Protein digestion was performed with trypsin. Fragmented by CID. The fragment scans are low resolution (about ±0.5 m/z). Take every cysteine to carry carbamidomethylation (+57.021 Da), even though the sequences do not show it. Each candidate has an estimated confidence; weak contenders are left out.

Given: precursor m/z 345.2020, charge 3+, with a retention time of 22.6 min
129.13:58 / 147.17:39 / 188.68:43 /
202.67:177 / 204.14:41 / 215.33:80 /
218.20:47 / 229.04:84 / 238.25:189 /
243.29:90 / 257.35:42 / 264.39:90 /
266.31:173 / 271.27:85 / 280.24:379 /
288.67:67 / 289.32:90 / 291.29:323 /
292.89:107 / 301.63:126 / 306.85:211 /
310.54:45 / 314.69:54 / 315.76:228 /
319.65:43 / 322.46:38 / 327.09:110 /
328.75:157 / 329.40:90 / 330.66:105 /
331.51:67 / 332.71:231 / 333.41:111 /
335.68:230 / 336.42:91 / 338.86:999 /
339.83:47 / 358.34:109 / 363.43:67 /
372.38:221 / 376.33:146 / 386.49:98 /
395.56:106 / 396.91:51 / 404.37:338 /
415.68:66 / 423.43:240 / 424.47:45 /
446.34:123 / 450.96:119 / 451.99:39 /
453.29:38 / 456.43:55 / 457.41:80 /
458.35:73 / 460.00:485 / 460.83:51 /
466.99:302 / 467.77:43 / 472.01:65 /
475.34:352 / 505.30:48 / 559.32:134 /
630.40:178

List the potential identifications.
TKDITAISGK - 0.99

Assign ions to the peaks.
129.13 is y1-H2O | 147.17 is y1 | 202.67 is y4^2 | 204.14 is y2 | 238.25 is y5^2 | 280.24 is b5^2 | 288.67 is y6^2 | 291.29 is y3 | 306.85 is b6-H2O^2 | 315.76 is b6^2 | 372.38 is b7^2 | 404.37 is y4 | 466.99 is y9^2 | 475.34 is y5 | 559.32 is b5 | 630.40 is b6

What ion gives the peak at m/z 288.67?
The peak at m/z 288.67 is y6^2: the last 6 residues (TAISGK), charge 2+.

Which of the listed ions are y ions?
y1, y2, y3, y4, y5, y6 and y9.

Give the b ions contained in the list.
b5, b6 and b7.